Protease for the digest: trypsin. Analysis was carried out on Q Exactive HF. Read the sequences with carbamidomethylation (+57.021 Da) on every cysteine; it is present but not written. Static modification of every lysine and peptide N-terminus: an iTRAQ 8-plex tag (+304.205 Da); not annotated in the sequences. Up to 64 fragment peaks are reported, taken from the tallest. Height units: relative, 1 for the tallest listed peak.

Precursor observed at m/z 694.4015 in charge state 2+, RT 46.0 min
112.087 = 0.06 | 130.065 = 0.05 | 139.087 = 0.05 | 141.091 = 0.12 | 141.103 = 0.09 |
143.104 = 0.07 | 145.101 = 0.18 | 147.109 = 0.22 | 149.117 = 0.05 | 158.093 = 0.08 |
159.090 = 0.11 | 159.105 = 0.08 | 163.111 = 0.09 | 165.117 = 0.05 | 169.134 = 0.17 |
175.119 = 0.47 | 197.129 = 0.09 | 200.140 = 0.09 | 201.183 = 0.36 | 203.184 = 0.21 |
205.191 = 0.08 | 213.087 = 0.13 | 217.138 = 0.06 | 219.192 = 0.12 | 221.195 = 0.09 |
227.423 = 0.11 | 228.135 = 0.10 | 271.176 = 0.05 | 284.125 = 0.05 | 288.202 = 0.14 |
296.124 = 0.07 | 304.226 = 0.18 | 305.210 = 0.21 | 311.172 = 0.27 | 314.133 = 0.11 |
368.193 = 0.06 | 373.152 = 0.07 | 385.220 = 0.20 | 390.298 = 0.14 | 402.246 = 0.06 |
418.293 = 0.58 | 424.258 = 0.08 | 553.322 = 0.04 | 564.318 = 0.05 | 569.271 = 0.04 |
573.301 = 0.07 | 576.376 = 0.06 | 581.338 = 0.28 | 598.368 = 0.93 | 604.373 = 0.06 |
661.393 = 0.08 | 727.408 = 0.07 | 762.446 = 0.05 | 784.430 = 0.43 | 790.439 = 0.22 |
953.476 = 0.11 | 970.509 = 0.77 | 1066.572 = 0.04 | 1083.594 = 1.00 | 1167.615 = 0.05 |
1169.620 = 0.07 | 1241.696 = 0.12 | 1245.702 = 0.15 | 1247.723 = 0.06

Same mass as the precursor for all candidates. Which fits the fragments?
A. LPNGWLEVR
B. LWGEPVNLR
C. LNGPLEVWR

The answer is B. Tally of matched b and y ions: 3 for A, 11 for B and 3 for C.

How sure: 99%
Identified fragments:
y_1 175.119
y_2 288.202
y_3 402.246
y_5 598.368
y_6 727.408
y_7 784.430
y_8 970.509
b_1 418.293
b_2 604.373
b_3 661.393
b_4 790.439
y_1-NH3 158.093
y_2-NH3 271.176
y_3-NH3 385.220
y_5-NH3 581.338
y_8-NH3 953.476
a_1 390.298
a_2 576.376
a_4 762.446
internal PV-CO 169.134
internal PV 197.129
internal NL-CO 200.140
internal NL 228.135
internal GEP 284.125
internal PVN 311.172
internal WGE 373.152
internal PVNL 424.258
immonium R-NH3 112.087
immonium W 159.090
whole tag 305.210